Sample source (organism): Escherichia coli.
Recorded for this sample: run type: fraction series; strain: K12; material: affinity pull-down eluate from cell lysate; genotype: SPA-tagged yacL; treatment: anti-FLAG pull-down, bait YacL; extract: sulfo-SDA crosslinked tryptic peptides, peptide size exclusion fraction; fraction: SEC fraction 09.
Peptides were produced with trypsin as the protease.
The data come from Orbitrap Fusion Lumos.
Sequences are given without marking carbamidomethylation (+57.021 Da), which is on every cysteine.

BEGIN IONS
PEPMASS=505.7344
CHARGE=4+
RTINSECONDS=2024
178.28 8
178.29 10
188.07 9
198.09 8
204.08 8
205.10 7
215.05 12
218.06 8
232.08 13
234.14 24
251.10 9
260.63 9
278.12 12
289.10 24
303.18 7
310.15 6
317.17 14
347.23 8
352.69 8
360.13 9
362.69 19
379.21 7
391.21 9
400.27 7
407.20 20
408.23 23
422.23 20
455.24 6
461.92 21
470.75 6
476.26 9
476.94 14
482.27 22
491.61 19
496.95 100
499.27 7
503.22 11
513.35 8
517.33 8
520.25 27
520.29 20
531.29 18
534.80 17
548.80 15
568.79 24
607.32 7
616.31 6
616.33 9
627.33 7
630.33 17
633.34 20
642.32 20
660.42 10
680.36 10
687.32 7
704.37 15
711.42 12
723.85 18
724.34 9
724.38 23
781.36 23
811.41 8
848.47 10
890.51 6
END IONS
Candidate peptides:
1) ACGAVDYFCQHGHGLISK - confident, 99%
PTMs: only the fixed ones | Formula: C87H130N26O26S2 | Mass error: -0.3 ppm | Explained intensity: 22% | Bonds covered: 12 of 17 | Residues whose order the peaks leave open: A1-C2, C9-Q10, G12-H13, G14-L15, S17-K18
Ion assignments:
  568.79 y10++
  234.14 y2
  289.10 b3
  781.36 y13++
  642.32 y11++
  723.85 y12++
  232.08 b2
  711.42 y7
  848.47 y8
  360.13 b4
  204.08 a2
  517.33 y5
  347.23 y3